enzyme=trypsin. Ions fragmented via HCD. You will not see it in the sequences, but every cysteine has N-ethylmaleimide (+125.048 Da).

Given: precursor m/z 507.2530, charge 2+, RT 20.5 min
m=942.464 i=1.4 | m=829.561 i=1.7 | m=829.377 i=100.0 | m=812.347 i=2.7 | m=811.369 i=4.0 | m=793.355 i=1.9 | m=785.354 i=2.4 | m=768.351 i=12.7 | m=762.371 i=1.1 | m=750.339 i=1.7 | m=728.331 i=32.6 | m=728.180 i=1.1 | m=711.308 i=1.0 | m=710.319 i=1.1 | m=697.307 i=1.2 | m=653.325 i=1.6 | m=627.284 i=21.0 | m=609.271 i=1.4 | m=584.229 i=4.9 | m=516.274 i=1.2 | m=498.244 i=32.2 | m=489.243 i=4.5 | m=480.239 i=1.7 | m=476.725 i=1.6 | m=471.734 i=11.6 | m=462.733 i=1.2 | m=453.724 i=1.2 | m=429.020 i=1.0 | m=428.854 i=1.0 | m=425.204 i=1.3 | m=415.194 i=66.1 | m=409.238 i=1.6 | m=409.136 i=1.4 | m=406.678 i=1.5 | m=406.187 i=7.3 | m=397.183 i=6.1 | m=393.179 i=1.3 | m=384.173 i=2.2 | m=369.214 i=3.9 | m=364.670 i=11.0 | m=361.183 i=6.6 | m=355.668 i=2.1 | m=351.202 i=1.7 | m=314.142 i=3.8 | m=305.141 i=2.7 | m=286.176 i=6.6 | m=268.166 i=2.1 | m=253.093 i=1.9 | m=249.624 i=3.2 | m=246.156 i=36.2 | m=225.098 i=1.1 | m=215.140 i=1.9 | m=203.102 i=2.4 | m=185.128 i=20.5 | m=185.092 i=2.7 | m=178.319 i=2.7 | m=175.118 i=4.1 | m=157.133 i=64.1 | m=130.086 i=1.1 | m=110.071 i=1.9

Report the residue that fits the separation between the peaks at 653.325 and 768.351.
They sit 115.026 apart, and that matches aspartate (D) (residue mass 115.027).

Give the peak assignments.
imm(H) at 110.071, a2 at 157.133, y1 at 175.118, internal-TT-H2O at 185.092, b2 at 185.128, internal-TT at 203.102, internal-IT at 215.140, internal-HD-CO at 225.098, y2 at 246.156, y4++ at 249.624, internal-HD at 253.093, b3-H2O at 268.166, b3 at 286.176, y5-H2O++ at 305.141, y5++ at 314.142, y6-H2O++ at 355.668, y3 at 361.183, y6++ at 364.670, b4-H2O at 369.214, y7-H2O++ at 406.187, y7-NH3++ at 406.678, y7++ at 415.194, y8-H2O++ at 462.733, y8++ at 471.734, y4 at 498.244, y5-H2O at 609.271, y5 at 627.284, b6 at 653.325, y6-H2O at 710.319, y6-NH3 at 711.308, y6 at 728.331, b7-H2O at 750.339, b7 at 768.351, y7-H2O at 811.369, y7-NH3 at 812.347, y7 at 829.377, y8 at 942.464

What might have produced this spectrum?
AITTEHDAR (0.99)

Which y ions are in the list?
y1, y2, y3, y4, y5, y6, y7 and y8.

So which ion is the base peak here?
m/z 829.377 is labelled y7, which refers to the last 7 residues (TTEHDAR), charge 1+.